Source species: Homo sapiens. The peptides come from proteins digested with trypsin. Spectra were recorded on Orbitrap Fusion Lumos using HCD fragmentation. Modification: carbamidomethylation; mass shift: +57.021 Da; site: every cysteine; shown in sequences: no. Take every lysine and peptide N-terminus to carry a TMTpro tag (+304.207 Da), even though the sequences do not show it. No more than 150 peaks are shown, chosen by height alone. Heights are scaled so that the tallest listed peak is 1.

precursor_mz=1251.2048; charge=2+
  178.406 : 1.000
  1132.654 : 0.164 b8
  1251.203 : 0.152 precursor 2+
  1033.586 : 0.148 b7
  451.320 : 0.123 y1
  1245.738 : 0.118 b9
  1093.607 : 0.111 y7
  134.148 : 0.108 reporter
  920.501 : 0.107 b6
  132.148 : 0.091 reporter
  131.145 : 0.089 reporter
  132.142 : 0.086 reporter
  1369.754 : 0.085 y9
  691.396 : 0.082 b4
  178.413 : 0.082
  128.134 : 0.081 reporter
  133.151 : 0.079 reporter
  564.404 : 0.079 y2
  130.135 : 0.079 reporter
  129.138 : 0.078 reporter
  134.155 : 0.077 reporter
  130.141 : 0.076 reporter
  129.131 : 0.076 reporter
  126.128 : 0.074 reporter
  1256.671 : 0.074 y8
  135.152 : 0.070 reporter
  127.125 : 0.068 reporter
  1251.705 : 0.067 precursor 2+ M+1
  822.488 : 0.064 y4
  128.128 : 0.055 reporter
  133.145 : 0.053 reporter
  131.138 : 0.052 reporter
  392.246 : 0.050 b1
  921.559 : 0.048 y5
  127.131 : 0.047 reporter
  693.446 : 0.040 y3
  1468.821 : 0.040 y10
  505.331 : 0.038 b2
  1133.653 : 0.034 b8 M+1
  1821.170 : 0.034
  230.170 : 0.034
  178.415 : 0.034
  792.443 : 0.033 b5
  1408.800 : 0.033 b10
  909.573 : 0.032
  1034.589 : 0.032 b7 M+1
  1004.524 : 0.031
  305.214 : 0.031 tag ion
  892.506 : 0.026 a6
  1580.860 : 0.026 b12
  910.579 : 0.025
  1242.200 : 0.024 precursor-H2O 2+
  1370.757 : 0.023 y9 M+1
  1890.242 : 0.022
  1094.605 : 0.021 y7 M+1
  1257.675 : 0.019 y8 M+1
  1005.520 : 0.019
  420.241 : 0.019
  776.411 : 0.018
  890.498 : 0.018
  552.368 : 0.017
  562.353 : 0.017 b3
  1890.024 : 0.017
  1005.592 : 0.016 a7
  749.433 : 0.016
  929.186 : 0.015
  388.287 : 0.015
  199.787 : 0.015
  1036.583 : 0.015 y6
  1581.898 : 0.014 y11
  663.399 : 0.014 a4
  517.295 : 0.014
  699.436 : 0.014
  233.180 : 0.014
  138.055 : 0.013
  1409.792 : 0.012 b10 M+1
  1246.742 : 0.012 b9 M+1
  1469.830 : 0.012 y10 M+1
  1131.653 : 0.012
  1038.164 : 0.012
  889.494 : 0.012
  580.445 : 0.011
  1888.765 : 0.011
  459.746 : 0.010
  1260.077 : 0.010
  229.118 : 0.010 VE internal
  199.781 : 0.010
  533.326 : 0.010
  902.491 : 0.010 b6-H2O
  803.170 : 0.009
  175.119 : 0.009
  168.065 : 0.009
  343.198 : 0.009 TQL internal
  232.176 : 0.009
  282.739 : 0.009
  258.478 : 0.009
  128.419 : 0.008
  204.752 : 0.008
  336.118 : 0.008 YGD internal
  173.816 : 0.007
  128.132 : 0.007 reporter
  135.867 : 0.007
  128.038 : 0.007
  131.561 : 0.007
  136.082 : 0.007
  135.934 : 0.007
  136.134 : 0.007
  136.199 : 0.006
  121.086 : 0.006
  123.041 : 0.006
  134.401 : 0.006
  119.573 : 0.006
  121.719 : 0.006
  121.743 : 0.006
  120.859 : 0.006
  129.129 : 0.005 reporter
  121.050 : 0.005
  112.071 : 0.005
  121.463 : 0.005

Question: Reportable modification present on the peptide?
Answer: No reportable modification.

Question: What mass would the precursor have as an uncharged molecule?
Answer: That works out to 2500.395 Da: (m/z − 1.00728) × 2.

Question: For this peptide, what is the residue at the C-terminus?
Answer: Lysine, i.e. K.

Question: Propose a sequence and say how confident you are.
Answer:
- SLGETQLVLYGDVEELK (0.99)

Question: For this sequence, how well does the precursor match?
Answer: From the calculated m/z, 1251.2034, an error of +1.2 ppm follows.